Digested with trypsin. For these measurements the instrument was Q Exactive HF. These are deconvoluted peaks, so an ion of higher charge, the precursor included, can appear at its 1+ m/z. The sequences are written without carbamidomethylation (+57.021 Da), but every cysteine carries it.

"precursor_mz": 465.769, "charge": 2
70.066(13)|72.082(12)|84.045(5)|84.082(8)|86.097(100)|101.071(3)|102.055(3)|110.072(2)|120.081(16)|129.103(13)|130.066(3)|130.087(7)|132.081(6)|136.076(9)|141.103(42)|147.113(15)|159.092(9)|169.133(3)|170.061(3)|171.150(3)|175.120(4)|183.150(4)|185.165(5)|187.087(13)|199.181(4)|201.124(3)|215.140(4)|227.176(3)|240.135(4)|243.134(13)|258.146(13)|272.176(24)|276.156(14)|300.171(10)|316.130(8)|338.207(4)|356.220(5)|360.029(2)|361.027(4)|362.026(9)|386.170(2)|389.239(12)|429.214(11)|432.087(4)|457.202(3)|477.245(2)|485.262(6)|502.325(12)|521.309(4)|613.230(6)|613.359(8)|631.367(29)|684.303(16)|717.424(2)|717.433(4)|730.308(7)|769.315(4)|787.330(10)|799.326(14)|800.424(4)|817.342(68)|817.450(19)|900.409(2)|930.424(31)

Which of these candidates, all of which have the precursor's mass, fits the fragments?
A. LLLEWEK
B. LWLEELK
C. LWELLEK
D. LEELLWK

C

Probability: 0.99
Annotated peaks: 84.045 -> imm E-H2O, 84.082 -> imm K-NH3, 86.097 -> imm L/I, 102.055 -> imm E, 129.103 -> y1-H2O, 130.087 -> y1-NH3, 147.113 -> y1, 159.092 -> imm W, 199.181 -> internal LL-CO, 215.140 -> internal EL-CO, 227.176 -> internal LL, 243.134 -> internal EL, 258.146 -> y2-H2O, 272.176 -> a2, 276.156 -> y2, 300.171 -> b2, 316.130 -> internal WE, 338.207 -> internal ELL-H2O, 356.220 -> internal ELL, 389.239 -> y3, 429.214 -> b3, 485.262 -> internal ELLE, 502.325 -> y4, 613.359 -> y5-H2O, 631.367 -> y5, 800.424 -> y6-NH3, 817.450 -> y6